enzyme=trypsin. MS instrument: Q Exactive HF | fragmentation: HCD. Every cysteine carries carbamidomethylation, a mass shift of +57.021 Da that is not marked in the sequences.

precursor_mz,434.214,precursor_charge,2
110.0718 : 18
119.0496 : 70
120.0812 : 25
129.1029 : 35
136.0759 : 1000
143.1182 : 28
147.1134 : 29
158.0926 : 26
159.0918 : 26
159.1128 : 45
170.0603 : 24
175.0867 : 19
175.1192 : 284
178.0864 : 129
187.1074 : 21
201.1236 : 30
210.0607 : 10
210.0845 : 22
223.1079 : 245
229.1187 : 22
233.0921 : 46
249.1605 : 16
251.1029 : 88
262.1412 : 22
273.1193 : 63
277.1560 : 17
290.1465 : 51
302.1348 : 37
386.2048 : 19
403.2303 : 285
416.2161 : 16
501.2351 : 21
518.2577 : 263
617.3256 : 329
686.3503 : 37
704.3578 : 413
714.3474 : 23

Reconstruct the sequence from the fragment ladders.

The precursor m/z of 434.214 at charge 2+ translates to a neutral mass of 866.413 Da.

y series, C-terminal residue first, counted from water plus a proton (19.018):
y1 175.1192: +156.1014 = R
y2 290.1465: +115.0273 = D
y3 403.2303: +113.0838 = L/I
y4 518.2577: +115.0274 = D
y5 617.3256: +99.0679 = V
y6 704.3578: +87.0322 = S
Remaining mass between the last y ion and MH+: 163.06 = Y

The match is the peptide YSVDIDR. Its calculated mass is 866.413 Da. These steps cannot tell L from I.

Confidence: near certain
Matched peaks: 136.0759: immonium Y; 704.3578: y6; 617.3256: y5; 403.2303: y3; 175.1192: y1; 518.2577: y4; 223.1079: a2; 251.1029: b2; 273.1193: y2-NH3; 290.1465: y2; 233.0921: b2-H2O; 159.1128: internal SV-CO; 302.1348: internal SVD; 686.3503: y6-H2O; 201.1236: internal DI-CO; 158.0926: y1-NH3; 229.1187: internal DI; 187.1074: internal SV; 501.2351: y4-NH3; 386.2048: y3-NH3